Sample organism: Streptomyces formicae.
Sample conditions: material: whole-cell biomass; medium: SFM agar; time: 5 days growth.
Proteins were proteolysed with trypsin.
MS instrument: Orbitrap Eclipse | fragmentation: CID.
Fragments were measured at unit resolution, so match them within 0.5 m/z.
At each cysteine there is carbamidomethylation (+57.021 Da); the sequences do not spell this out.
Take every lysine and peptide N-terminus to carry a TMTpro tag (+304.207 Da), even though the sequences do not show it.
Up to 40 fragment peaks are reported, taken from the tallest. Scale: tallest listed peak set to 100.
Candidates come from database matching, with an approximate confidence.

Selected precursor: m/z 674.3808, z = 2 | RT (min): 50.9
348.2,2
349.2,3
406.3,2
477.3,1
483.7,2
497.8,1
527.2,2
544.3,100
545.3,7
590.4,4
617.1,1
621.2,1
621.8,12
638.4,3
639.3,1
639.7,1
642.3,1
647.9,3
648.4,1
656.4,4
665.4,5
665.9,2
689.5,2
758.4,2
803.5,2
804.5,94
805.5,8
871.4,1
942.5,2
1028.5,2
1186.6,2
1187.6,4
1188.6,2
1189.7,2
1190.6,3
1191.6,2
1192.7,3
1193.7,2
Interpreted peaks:
544.3	y5
758.4	y7 +VD
942.5	y9 +AI
406.3	b1 +T
477.3	b2 +A
590.4	b3 +I
689.5	b4 +V
804.5	b5 +D
527.2	y5-NH3
665.4	precursor-H2O++
545.3	y5 isotope
805.5	b5 isotope
Hits:
* TAIVDPASNR (0.99)
PTMs: only the fixed ones | Elemental formula: C51[13C]7H99N15[15N]2O19 | Calculated mass: 1346.7479 Da | Mass error: -0.6 ppm | Matched intensity: 78% | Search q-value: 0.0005 | Precursor neutral mass: 1346.747 Da | Stretches of unproven order: P6-R10